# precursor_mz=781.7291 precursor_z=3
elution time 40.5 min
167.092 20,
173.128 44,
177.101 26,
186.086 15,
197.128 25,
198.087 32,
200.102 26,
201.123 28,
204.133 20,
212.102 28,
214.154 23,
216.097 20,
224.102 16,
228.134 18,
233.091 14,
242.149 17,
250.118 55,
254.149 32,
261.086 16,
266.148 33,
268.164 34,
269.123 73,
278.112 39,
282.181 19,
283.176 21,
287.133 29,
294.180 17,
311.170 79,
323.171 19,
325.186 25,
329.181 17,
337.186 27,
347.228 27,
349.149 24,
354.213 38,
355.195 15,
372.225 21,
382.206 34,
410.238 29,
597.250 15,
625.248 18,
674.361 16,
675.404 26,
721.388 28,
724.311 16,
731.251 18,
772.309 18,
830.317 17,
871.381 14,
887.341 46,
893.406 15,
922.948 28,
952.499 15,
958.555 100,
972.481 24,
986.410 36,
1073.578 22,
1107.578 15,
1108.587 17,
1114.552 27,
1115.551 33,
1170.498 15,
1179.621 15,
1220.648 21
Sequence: AGASIVGVNC[Carbamidomethyl]H[Carbamidomethyl]FDPSVSLQTVK, probability 35% / another sequence or form, probability 65%
Observed mass: 2342.165 Da
Fragment matches:
ion	m/z
int. GAS-18	198.087
b3	200.102
int. GAS	216.097
b4-18	269.123
b4	287.133
int. SLQ-18	311.170
int. SLQ	329.181
y3	347.228
b5-18	382.206
y6	675.404
y16^2	922.948
y9	958.555
y17^2	972.481
y10	1073.578
y11	1220.648

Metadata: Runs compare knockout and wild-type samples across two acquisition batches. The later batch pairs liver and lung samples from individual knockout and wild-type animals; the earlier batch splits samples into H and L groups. Sample details: genotype: wild type. Enzyme: trypsin. Method used for fragmentation: HCD.